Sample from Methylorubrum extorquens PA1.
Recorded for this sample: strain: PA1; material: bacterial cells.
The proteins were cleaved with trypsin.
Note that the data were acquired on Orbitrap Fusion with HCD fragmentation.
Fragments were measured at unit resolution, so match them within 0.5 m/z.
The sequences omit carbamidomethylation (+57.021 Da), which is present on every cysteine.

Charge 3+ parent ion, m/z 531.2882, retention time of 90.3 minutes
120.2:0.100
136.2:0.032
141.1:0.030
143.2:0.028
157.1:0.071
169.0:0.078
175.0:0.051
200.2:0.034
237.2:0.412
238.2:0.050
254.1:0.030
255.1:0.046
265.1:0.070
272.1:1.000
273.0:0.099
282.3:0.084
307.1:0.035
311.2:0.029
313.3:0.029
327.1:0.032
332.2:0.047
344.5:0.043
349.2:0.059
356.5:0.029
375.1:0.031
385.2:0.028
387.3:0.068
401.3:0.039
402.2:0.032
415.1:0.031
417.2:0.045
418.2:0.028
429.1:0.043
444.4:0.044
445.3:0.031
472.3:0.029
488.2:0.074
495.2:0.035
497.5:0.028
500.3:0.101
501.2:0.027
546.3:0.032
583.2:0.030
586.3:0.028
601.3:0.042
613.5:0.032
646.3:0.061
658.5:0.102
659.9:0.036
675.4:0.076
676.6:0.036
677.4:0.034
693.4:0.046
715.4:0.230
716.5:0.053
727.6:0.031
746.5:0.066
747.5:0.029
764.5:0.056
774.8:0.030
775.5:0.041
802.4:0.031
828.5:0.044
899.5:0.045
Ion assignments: y1 (175.0); y2 (272.1); y3 (387.3); y4 (488.2); y5 (601.3); y6 (658.5); y7 (715.4); y8 (828.5); y9 (899.5); b2 (265.1); b5 (546.3); b6 (693.4); b7 (764.5); b6-H2O (675.4); a2 (237.2); immonium F (120.2); b6-H2O isotope (676.6); y7 isotope (716.5)
Match: TYPAIFALGGLTDPR
Reliability: very strong, 99%
Modified residues: none | Elemental formula: C74H114N18O21 | Theoretical neutral mass: 1590.8406 Da | Order not fixed by the main ion series: T1-Y2, P3-I5